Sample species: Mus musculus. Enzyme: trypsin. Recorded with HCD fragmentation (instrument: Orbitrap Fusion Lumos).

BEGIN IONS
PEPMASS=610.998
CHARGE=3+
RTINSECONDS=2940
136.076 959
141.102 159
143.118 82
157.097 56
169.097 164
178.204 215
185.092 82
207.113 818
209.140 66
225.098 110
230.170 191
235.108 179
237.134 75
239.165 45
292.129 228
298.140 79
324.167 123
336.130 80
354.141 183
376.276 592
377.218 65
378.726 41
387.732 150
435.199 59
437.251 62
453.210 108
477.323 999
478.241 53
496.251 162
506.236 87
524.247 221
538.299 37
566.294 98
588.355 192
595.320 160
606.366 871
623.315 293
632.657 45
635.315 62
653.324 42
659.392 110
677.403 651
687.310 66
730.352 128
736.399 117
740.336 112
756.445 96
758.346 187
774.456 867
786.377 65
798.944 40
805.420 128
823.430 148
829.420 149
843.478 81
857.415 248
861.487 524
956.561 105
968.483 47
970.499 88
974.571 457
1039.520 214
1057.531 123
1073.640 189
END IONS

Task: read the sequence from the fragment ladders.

Precursor m/z 610.998, charge 3+, neutral mass 1829.972 Da.

Series: y; read from: C-terminus; start: water plus a proton (19.018):
y1 376.276: +357.258 = K(+229.16)
y2 477.323: +101.047 = T
y3 606.366: +129.043 = E
y4 677.403: +71.037 = A
y5 774.456: +97.053 = P
y6 861.487: +87.031 = S
y7 974.571: +113.084 = L/I
y8 1073.640: +99.069 = V
Intact peptide (MH+) less the final y ion: 757.34 = a gap (residues unknown)

The b series goes from the N-terminus, and its starting value is a proton (1.007):
b2 235.108: +234.101 = possibly A + Y, or F + S, or H + P (order not shown)
b3 292.129: +57.021 = G
b 758.346: +466.217 = a gap (residues unknown)
b 857.415: +99.069 = V
b 970.499: +113.084 = L/I
b 1057.531: +87.032 = S

Result: (234.101 Da)G(466.217 Da)VLSPAETK(+229.16), incomplete where a mass is shown. Mass does not tell L from I, so L stands for either.

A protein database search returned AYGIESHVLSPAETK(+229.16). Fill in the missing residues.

AY weighs 234.100, for the gap of 234.101.
IESH weighs 466.218, for the gap of 466.217.
Calculated mass 1829.973 Da; observed 1829.972 Da.

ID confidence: 99%
Fragment ions: imm(Y) (136.076), int PA-CO (141.102), int SP-CO (157.097), int PA (169.097), int SP (185.092), a2 (207.113), int HV-CO (209.140), int SH (225.098), whole tag (230.170), b2 (235.108), int HV (237.134), y2++ (239.165), b3 (292.129), int PAE (298.140), int SHV (324.167), int ESH-H2O (336.130), int ESH (354.141), y1 (376.276), y5-H2O++ (378.726), y5++ (387.732), int SHVL (437.251), int ESHV (453.210), y2 (477.323), y3-H2O (588.355), y3 (606.366), y4-H2O (659.392), y4 (677.403), a7 (730.352), b7-H2O (740.336), y5-H2O (756.445), b7 (758.346), y5 (774.456), y13++ (798.944), a8 (829.420), y6-H2O (843.478), b8 (857.415), y6 (861.487), y7-H2O (956.561), b9 (970.499), y7 (974.571), b10-H2O (1039.520), b10 (1057.531), y8 (1073.640)